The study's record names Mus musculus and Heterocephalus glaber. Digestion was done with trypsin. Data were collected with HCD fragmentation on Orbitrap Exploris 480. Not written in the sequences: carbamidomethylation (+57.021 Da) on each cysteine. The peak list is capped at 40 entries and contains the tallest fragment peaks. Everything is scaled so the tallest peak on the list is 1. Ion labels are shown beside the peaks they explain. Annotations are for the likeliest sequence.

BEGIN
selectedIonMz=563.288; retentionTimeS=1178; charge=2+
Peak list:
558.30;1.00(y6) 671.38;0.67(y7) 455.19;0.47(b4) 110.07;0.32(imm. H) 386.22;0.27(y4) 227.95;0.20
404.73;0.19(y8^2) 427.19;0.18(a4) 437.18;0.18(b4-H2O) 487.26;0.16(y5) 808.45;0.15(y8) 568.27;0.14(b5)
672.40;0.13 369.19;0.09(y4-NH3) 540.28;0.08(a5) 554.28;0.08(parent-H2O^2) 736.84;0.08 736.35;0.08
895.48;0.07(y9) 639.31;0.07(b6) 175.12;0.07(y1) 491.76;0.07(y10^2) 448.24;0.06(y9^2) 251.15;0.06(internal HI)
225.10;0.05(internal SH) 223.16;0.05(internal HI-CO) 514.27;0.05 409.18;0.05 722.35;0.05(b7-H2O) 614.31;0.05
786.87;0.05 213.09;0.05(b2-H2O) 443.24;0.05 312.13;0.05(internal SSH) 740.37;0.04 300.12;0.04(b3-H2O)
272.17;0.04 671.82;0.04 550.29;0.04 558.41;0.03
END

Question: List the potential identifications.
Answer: (ac)-TSSHIATPGGR
Confidence: confident, 99%